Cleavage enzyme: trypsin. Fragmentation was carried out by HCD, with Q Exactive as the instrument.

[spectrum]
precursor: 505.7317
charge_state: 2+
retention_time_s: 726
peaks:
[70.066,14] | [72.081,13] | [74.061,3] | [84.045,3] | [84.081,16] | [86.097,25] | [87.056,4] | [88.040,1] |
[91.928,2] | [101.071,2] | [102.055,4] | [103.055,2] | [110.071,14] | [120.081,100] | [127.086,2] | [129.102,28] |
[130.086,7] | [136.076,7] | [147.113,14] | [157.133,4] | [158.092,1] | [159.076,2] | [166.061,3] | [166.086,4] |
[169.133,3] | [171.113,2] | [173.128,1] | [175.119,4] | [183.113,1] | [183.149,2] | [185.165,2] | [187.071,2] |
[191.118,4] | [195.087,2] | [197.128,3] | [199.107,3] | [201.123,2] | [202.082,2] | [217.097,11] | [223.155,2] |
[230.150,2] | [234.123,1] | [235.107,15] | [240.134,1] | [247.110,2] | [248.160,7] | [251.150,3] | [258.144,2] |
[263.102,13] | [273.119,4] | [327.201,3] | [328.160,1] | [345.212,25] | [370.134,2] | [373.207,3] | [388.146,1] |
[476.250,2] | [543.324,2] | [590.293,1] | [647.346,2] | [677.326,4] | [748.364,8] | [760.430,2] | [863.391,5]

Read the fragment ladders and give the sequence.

The uncharged mass of the precursor at m/z 505.7317 (2+) is 1009.449 Da.

y-ion ladder, read starting at the C-terminus, from H2O plus a proton (19.018):
y1 147.113: +128.095 = K
y2 248.160: +101.047 = T
y3 345.212: +97.052 = P
y4 476.250: +131.038 = M
y5 590.293: +114.043 = N
y6 677.326: +87.033 = S
y7 748.364: +71.038 = A
y8 863.391: +115.027 = D
Interval from the last y ion to the full peptide (MH+): 147.07 = F

Assigned peptide FDASNMPTK, theoretical mass 1009.454 Da.

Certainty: 0.90
Ion assignments: [(70.066, "imm P"), (74.061, "imm T"), (84.081, "imm K-NH3"), (87.056, "imm N"), (88.040, "imm D"), (120.081, "imm F"), (129.102, "y1-H2O"), (130.086, "y1-NH3"), (147.113, "y1"), (159.076, "internal AS"), (171.113, "internal PT-CO"), (187.071, "internal DA"), (199.107, "internal PT"), (202.082, "internal SN"), (230.150, "y2-H2O"), (235.107, "a2"), (248.160, "y2"), (263.102, "b2"), (273.119, "internal ASN"), (327.201, "y3-H2O"), (345.212, "y3"), (388.146, "internal DASN"), (476.250, "y4"), (590.293, "y5"), (677.326, "y6"), (748.364, "y7"), (863.391, "y8")]